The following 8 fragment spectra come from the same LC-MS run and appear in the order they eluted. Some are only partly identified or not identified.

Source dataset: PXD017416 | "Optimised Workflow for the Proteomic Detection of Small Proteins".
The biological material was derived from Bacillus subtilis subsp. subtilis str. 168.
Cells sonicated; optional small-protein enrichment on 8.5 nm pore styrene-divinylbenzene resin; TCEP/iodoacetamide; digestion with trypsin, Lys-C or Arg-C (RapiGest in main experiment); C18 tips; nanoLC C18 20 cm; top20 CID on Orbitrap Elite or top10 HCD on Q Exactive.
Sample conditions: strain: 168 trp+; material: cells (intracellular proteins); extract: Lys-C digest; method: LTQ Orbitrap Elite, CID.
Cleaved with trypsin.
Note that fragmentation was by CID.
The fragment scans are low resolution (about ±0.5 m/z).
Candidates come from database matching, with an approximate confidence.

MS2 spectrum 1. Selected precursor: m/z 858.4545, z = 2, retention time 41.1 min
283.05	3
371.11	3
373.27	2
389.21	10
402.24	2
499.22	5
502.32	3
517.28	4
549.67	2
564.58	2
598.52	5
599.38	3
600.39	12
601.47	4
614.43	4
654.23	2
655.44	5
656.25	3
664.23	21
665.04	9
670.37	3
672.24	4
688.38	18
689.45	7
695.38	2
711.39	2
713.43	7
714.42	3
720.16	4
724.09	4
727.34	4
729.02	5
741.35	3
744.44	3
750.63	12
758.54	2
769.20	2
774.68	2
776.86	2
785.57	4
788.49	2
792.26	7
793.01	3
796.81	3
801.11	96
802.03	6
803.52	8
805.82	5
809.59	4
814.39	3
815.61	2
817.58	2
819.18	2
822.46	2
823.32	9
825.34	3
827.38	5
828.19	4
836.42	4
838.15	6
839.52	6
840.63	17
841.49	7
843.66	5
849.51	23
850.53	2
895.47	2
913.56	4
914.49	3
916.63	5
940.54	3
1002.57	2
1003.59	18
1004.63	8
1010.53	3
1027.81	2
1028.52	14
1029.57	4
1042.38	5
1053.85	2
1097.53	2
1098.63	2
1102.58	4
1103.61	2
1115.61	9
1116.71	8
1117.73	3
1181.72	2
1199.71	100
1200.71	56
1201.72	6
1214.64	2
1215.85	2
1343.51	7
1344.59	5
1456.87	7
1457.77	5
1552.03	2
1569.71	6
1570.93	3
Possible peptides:
1) DTGN(+0.98)KPVSLDSVELIK	confident, 98%
Modified residues: deamidation on N4
Precursor error: -2.6 ppm
Share of listed intensity explained: 65%
Taxon: Bacillus subtilis
Order not fixed by the main ion series: G3-N4
Matched peaks: 373.27 [y3]; 502.32 [y4]; 688.38 [y6]; 803.52 [y7]; 916.63 [y8]; 1003.59 [y9]; 1102.58 [y10]; 1199.71 [y11]; 600.39 [y11²⁺]; 750.63 [y14²⁺]; 801.11 [y15²⁺]; 389.21 [b4]; 517.28 [b5]; 614.43 [b6]; 713.43 [b7]; 913.56 [b9]; 1028.52 [b10]; 1115.61 [b11]; 1214.64 [b12]; 1456.87 [b14]; 1569.71 [b15]; 1181.72 [y11-H2O]; 371.11 [b4-H2O]; 499.22 [b5-H2O]; 695.38 [b7-H2O]; 895.47 [b9-H2O]; 1010.53 [b10-H2O]; 1097.53 [b11-H2O]; 849.51 [precursor-H2O²⁺]; 689.45 [y6 13C]; 714.42 [b7 13C]; 914.49 [b9 13C]; 1004.63 [y9 13C]; 1029.57 [b10 13C]; 1103.61 [y10 13C]; 1116.71 [b11 13C]; 1200.71 [y11 13C]; 1457.77 [b14 13C]

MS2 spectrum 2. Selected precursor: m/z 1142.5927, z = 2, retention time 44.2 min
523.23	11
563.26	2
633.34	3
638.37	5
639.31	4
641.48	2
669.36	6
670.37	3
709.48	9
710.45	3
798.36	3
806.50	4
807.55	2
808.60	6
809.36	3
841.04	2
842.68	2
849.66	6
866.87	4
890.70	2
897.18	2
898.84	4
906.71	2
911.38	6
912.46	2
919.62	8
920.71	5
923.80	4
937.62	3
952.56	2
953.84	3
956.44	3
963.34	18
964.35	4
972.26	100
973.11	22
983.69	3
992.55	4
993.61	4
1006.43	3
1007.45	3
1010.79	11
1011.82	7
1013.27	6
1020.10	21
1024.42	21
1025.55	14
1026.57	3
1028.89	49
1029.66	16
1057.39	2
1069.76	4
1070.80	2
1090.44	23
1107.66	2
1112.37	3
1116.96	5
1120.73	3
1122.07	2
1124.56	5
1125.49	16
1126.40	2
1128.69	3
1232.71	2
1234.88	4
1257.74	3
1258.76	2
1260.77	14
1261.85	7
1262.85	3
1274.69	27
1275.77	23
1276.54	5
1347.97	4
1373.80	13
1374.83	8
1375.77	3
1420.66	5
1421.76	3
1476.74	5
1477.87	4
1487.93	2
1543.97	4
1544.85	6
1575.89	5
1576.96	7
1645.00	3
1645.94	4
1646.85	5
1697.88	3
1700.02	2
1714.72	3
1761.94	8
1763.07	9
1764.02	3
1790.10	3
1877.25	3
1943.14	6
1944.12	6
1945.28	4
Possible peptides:
1) VELPGGSTGLVHISEVADNYVK	confident, 99%
Modified residues: none
Precursor error: -1.7 ppm
Share of listed intensity explained: 59%
Taxon: Bacillus subtilis
Order not fixed by the main ion series: V1-E2, P4-S7, H12-I13, N19-K22
Matched peaks: 523.23 [y4]; 638.37 [y5]; 709.48 [y6]; 808.60 [y7]; 937.62 [y8]; 1024.42 [y9]; 1274.69 [y11]; 1373.80 [y12]; 1543.97 [y14]; 1645.00 [y15]; 1943.14 [y19]; 972.26 [y19²⁺]; 1028.89 [y20²⁺]; 798.36 [b9]; 1010.79 [b11]; 1260.77 [b13]; 1347.97 [b14]; 1476.74 [b15]; 1575.89 [b16]; 1646.85 [b17]; 1761.94 [b18]; 1007.45 [y9-NH3]; 1257.74 [y11-NH3]; 963.34 [y19-H2O²⁺]; 992.55 [b11-H2O]; 710.45 [y6 13C]; 1011.82 [b11 13C]; 1025.55 [y9 13C]; 1258.76 [y11-NH3 13C]; 1261.85 [b13 13C]; 1275.77 [y11 13C]; 1374.83 [y12 13C]; 1477.87 [b15 13C]; 1645.94 [y15 13C]; 1763.07 [b18 13C]; 1944.12 [y19 13C]

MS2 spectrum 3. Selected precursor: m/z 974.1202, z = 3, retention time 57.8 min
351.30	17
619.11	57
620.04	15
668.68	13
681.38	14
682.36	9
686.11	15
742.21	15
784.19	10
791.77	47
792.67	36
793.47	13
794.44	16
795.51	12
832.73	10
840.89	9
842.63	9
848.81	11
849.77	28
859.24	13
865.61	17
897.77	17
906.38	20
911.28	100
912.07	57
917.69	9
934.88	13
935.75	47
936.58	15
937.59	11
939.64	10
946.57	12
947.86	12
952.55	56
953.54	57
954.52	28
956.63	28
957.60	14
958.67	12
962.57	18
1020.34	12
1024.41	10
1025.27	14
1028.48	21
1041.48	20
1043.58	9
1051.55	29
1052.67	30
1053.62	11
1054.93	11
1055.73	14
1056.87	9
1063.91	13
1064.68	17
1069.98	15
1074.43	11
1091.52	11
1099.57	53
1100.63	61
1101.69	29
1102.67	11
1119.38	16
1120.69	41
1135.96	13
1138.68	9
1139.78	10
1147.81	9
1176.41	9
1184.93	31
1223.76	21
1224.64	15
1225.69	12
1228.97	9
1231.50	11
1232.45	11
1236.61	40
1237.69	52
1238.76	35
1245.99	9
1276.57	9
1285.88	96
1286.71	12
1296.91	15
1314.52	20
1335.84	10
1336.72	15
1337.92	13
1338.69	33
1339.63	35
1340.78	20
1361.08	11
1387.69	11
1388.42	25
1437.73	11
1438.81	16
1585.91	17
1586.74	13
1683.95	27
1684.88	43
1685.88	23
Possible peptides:
1) GFGFIER(+0.98)EN(+0.98)GDDVFVHFSAIQSDGFK	fairly confident, 90%
2) GFGFIEREN(+0.98)GDDVFVHFSAIQ(+0.98)SDGFK	doubtful, 5%
These differ only in where the modification sits.
Modified residues: citrullination on R7 and deamidation on N9
Precursor error: +1.2 ppm
Share of listed intensity explained: 39%
Taxon: Bacillus subtilis
Order not fixed by the main ion series: G1-N9, G10-D12, S22-D23, G24-F25
Matched peaks for the first candidate: 351.30 [y3]; 681.38 [y6]; 794.44 [y7]; 865.61 [y8]; 952.55 [y9]; 1099.57 [y10]; 1236.61 [y11]; 619.11 [y11²⁺]; 1335.84 [y12]; 742.21 [y13²⁺]; 791.77 [y14²⁺]; 1052.67 [b9]; 1339.63 [b12]; 1438.81 [b13]; 1684.88 [b15]; 911.28 [b16²⁺]; 1028.48 [b18²⁺]; 1120.69 [b20²⁺]; 1184.93 [b21²⁺]; 1285.88 [b23²⁺]; 1387.69 [b25²⁺]; 1091.52 [b10-H2O]; 906.38 [y16²⁺ or y24³⁺]; 1053.62 [b9 13C]; 1340.78 [b12 13C]; 1685.88 [b15 13C]

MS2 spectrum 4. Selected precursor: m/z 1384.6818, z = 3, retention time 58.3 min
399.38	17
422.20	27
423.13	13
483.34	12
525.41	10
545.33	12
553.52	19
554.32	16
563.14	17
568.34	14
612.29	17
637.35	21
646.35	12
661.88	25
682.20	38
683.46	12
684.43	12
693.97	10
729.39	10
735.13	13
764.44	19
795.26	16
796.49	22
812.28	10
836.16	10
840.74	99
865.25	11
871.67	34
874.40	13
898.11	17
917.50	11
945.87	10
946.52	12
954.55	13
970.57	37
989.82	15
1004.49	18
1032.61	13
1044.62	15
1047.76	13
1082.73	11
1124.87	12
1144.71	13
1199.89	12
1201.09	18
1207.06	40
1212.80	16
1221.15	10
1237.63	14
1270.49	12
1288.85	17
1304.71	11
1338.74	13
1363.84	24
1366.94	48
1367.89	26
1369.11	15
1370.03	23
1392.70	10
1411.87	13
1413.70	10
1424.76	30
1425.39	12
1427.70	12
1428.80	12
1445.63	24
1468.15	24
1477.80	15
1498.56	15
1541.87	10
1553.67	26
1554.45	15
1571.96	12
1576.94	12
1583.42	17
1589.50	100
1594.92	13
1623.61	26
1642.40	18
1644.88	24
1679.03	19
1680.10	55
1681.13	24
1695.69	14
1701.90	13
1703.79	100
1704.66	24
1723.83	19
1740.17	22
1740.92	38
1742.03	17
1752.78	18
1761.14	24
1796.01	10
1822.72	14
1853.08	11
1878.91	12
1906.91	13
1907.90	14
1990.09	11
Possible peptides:
1) STLFNAITQAGAESANYPFC(+57.02)TIDPN(+0.98)VGIVEVPDDRLQK	leaning, 80%
Matched peaks: 871.67 [y7]; 970.57 [y8]; 1468.15 [y13]; 1680.10 [y15]; 840.74 [y15²⁺]; 1207.06 [y21²⁺]; 1288.85 [y22²⁺]; 1424.76 [y25²⁺]; 1553.67 [y28²⁺]; 1703.79 [y31²⁺]; 1047.76 [b10]; 1304.71 [b13]; 1576.94 [b16]; 1740.17 [b17]; 1477.80 [b28²⁺]; 1082.73 [y9-NH3]; 1681.13 [y15 13C]

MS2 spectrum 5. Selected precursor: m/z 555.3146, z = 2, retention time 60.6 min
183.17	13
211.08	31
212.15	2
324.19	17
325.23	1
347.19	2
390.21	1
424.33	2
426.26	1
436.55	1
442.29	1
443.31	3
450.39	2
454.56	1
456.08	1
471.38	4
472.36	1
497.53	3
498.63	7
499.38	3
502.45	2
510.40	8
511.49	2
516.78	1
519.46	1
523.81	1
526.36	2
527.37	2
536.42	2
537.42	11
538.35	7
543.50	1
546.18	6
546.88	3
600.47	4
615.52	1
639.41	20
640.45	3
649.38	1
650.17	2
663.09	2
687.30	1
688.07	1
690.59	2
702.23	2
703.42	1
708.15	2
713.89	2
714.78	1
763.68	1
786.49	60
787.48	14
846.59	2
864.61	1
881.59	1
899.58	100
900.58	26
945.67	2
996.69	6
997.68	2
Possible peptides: unknown

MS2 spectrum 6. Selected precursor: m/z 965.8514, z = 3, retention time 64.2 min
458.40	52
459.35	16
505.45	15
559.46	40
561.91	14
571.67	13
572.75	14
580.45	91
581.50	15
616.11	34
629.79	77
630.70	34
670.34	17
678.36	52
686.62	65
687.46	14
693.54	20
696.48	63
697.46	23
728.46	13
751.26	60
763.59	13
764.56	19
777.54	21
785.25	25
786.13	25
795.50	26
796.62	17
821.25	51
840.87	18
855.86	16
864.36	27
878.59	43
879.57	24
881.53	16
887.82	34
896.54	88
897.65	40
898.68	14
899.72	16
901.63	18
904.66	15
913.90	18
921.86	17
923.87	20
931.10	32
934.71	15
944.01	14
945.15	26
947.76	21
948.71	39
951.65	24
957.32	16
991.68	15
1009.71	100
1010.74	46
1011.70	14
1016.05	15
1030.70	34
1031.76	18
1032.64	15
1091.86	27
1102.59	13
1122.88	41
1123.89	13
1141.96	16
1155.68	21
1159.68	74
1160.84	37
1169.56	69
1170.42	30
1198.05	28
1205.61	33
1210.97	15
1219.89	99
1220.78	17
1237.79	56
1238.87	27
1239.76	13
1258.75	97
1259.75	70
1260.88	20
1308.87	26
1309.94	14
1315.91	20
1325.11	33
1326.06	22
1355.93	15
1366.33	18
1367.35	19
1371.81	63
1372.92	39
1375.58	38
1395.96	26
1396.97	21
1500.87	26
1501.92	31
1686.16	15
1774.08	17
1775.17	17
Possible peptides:
1) (+26.02)-IGVNSRTFEEVLESADIITVHTPLTK	leaning, 70%
Matched peaks: 458.40 [y4]; 559.46 [y5]; 696.48 [y6]; 795.50 [y7]; 896.54 [y8]; 1009.71 [y9]; 505.45 [y9²⁺]; 1122.88 [y10]; 561.91 [y10²⁺]; 1237.79 [y11]; 1308.87 [y12]; 1395.96 [y13]; 901.63 [b8]; 1030.70 [b9]; 1159.68 [b10]; 1258.75 [b11]; 1371.81 [b12]; 686.62 [b12²⁺]; 1500.87 [b13]; 751.26 [b13²⁺]; 1774.08 [b16]; 887.82 [b16²⁺]; 944.01 [b17²⁺]; 1169.56 [b21²⁺]; 1219.89 [b22²⁺]; 1325.11 [b24²⁺]; 1375.58 [b25²⁺]; 777.54 [y7-H2O]; 1091.86 [b20-H2O²⁺]; 1315.91 [b24-H2O²⁺]; 1366.33 [b25-H2O²⁺]; 878.59 [b16-H2O²⁺ or y8-H2O]; 991.68 [y9-H2O or b18-H2O²⁺]; 459.35 [y4 13C]; 697.46 [y6 13C]; 796.62 [y7 13C]; 897.65 [y8 13C]; 1010.74 [y9 13C]; 1031.76 [b9 13C]; 1123.89 [y10 13C]; 1160.84 [b10 13C]; 1238.87 [y11 13C]; 1259.75 [b11 13C]; 1309.94 [y12 13C]; 1372.92 [b12 13C]; 1396.97 [y13 13C]; 1501.92 [b13 13C]; 1775.17 [b16 13C]

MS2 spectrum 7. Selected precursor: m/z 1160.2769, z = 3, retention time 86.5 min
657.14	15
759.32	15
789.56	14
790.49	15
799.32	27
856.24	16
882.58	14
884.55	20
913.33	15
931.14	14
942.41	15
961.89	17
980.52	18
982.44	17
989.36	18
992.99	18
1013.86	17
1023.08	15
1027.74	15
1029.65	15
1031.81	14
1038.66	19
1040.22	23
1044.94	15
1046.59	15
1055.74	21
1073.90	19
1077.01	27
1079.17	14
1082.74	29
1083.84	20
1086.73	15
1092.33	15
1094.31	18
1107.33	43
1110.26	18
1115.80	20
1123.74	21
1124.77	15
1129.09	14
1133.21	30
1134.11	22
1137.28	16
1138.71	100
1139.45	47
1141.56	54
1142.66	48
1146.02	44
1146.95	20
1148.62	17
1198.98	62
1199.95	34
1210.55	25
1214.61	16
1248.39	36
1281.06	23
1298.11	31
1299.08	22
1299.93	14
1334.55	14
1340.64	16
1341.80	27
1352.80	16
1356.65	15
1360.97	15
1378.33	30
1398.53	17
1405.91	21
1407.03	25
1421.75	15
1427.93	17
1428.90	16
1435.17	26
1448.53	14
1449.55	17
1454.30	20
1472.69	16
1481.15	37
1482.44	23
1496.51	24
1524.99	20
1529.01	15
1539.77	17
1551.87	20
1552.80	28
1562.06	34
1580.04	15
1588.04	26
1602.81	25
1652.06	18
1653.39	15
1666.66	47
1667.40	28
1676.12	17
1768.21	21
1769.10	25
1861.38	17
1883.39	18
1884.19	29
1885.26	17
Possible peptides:
1) VGITFTPLRPSGTVIIDDERLDVVSEGSFTEK via the M+1 peak	tentative, 45%
2) VGITFTPLRPSGTVIIDDER(+0.98)LDVVSEGSFTEK	doubtful, 5%
A deamidated peptide is hard to tell from a heavier isotope of the unmodified one.
Matched peaks for the first candidate: 913.33 [y16²⁺]; 1481.15 [y27²⁺]; 1539.77 [b15]; 1141.56 [b21²⁺]; 1248.39 [b23²⁺]; 1298.11 [b24²⁺]; 1405.91 [b26²⁺]; 1666.66 [b31²⁺]; 884.55 [b17²⁺ or y8]; 1082.74 [b10 or y10]; 1198.98 [b22²⁺ or y22²⁺]

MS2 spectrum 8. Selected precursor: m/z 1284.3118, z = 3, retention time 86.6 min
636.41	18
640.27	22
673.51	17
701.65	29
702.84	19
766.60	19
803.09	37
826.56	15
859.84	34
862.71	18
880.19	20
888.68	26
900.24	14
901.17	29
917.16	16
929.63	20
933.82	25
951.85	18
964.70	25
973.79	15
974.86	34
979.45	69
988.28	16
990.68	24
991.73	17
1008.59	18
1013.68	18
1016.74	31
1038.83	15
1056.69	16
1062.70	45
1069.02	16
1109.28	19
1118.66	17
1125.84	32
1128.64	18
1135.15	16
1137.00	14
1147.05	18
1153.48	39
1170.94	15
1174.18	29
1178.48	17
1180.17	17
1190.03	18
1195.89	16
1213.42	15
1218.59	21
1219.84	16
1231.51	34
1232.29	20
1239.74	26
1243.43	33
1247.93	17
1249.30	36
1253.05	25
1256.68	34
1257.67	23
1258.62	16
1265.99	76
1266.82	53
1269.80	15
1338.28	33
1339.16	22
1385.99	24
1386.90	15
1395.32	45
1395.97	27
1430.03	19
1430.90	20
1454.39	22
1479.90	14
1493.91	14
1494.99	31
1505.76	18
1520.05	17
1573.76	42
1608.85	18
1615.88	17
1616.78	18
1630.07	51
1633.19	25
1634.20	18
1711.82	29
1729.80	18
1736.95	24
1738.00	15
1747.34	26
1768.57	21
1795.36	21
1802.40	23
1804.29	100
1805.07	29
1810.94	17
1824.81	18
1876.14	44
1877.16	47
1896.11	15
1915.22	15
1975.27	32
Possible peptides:
1) VVELAHFHGVSVEAELGTVGGQEDDVIAEGVIYADPK via the M+1 peak	doubtful, 35%
2) VVELAHFHGVSVEAELGTVGGQ(+0.98)EDDVIAEGVIYADPK	doubtful, 35%
A deamidated peptide is hard to tell from a heavier isotope of the unmodified one.
Matched peaks for the first candidate: 862.71 [y8]; 991.73 [y9]; 1062.70 [y10]; 1038.83 [y20²⁺]; 933.82 [b8]; 990.68 [b9]; 803.09 [b15²⁺]; 1975.27 [b19]; 1016.74 [b20²⁺]; 1109.28 [b22²⁺]; 1231.51 [b24²⁺]; 1494.99 [b29²⁺]; 1804.29 [b35²⁺]; 1385.99 [b27-H2O²⁺]; 1247.93 [a12]; 859.84 [b16²⁺ or b25³⁺]; 929.63 [b18-H2O²⁺ or y18-H2O²⁺]; 979.45 [b19-H2O²⁺ or y19-H2O²⁺]; 988.28 [y19²⁺ or b19²⁺]